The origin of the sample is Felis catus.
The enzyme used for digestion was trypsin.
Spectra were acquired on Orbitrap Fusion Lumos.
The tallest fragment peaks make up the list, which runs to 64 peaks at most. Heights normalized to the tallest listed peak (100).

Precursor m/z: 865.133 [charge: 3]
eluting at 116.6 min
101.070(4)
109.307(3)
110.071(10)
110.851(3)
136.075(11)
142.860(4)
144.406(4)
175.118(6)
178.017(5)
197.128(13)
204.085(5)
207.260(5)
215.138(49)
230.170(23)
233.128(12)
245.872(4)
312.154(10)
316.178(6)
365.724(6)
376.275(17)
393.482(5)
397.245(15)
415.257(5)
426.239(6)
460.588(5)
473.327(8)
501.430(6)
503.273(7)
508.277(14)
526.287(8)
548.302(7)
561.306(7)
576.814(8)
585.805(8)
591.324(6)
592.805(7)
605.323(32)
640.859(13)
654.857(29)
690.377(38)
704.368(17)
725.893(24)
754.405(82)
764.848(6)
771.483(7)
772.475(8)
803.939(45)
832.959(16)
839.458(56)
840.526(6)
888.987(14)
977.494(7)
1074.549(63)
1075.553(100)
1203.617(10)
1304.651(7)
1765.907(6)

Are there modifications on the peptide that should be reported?
Yes. Mods: a TMT 6/10/11-plex tag on K2.

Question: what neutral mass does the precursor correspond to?
First m/z − 1.00728, then × 3: 2592.377 Da.

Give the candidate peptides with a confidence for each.
#1 TK[TMT6plex]AIEHADGGVAAGVAVLDNPYPV, 99%

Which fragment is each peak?
110.07: immonium H
136.08: immonium Y
197.13: y2-H2O
215.14: y2
230.17: whole tag
548.30: b8++
576.81: b9++
605.32: b10++
654.86: b11++
690.38: b12++
725.89: b13++
754.41: b14++
772.48: b5
803.94: b15++
839.46: b16++
888.99: b17++

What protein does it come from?
Glutathione synthetase (GSS, A0ABI8A7W8), residues 483 to 506.